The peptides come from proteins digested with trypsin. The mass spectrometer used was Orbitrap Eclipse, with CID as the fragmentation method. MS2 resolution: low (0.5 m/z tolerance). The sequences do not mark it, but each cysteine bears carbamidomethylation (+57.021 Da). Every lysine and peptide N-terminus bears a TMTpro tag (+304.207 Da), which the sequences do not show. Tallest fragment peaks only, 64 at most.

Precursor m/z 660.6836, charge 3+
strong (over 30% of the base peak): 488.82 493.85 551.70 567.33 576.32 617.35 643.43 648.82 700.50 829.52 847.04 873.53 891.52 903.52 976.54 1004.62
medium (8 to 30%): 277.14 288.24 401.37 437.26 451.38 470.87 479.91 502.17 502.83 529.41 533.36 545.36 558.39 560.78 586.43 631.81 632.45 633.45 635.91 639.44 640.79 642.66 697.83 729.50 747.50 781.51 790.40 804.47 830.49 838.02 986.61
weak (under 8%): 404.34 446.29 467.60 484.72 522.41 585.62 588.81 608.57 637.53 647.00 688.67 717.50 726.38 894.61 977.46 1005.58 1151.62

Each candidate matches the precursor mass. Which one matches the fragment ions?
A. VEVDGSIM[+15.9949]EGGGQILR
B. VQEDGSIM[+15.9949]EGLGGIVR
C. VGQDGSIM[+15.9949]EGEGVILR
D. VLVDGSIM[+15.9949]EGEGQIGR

A, that is, VEVDGSIM[+15.9949]EGGGQILR.

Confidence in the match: 99%
Ion assignments: 288.24 y2; 401.37 y3; 404.34 b1; 446.29 b6^2; 479.91 y9-H2O^2; 488.82 y9^2; 502.83 b7^2; 529.41 y4; 533.36 b2; 545.36 y10^2; 567.33 b8-H2O^2; 576.32 b8^2; 586.43 y5; 588.81 y11^2; 608.57 y12-H2O^2; 617.35 y12^2; 632.45 b3; 633.45 b3 isotope; 640.79 b9^2; 643.43 y6; 697.83 b11^2; 700.50 y7; 717.50 b12-H2O^2; 726.38 b12^2; 729.50 b4-H2O; 747.50 b4; 781.51 b13-H2O^2; 790.40 b13^2; 804.47 b5; 829.52 y8; 830.49 y8 isotope; 838.02 b14-H2O^2; 847.04 b14^2; 873.53 b6-H2O; 891.52 b6; 894.61 b15-H2O^2; 903.52 b15^2; 976.54 y9; 977.46 y9 isotope; 986.61 b7-H2O; 1004.62 b7; 1005.58 b7 isotope; 1151.62 b8